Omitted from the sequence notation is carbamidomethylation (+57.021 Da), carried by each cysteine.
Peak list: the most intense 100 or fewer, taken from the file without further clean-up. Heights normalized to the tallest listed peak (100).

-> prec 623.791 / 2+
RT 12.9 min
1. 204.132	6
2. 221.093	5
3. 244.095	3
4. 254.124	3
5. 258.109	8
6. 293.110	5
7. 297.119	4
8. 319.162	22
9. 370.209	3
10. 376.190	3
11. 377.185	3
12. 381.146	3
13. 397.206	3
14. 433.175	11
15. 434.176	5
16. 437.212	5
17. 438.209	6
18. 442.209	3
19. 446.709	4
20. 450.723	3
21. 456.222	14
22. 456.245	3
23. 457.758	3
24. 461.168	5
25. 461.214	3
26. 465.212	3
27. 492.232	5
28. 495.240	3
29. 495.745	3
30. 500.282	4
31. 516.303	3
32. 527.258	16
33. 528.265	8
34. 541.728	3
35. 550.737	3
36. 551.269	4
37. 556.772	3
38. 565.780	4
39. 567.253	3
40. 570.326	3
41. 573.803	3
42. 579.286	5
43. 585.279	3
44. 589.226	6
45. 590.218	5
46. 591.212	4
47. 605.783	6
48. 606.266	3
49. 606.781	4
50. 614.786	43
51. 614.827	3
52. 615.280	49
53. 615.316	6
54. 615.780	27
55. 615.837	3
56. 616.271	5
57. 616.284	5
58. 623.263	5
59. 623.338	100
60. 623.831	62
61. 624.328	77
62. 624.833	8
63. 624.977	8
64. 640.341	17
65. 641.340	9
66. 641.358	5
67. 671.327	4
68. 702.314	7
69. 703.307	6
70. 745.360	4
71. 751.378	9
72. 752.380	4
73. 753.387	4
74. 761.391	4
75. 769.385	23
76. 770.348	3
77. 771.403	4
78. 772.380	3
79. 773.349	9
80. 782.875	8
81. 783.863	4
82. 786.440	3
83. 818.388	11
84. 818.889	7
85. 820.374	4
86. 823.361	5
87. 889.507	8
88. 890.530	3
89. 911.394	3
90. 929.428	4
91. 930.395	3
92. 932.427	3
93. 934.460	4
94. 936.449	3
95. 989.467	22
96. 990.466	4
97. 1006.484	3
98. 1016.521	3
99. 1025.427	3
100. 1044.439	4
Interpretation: QEGYELAHN[Deamidated]GK [98%]
Modifications: deamidation on N9 | Monoisotopic mass: 1245.5626 Da | Explained intensity: 42% | Bonds covered: 8 of 10 | Precursor neutral mass: 1245.567 Da | Order not shown by the fragments: Q1-E2, G3-Y4
Fragment annotation: 204.13 y2, 221.09 int. GY, 258.11 b2, 297.12 b3-H2O, 319.16 y3, 376.19 y7-H2O++, 437.21 int. LAHN[Deamidated], 438.21 y4-H2O, 456.22 y4, 461.17 b4-NH3, 495.24 y9++, 495.75 y9++ 13C, 527.26 y5, 528.27 y5 13C, 541.73 b10-H2O++, 550.74 b10++, 589.23 b5-H2O, 590.22 b5-NH3, 614.79 precursor-H2O++, 615.28 precursor-NH3++, 615.78 precursor-NH3++ 13C, 616.28 precursor-NH3++ 13C2, 640.34 y6, 641.34 y6 13C, 702.31 b6-H2O, 751.38 y7-H2O, 752.38 y7-H2O 13C, 753.39 y7-H2O 13C2, 769.39 y7, 773.35 b7-H2O, 911.39 b8-NH3, 989.47 y9, 990.47 y9 13C, 1025.43 b9-H2O

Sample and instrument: Organism(s): Adineta vaga. The sample: material: whole animal soluble protein extract. For digestion, trypsin was used. Instrument: timsTOF Pro.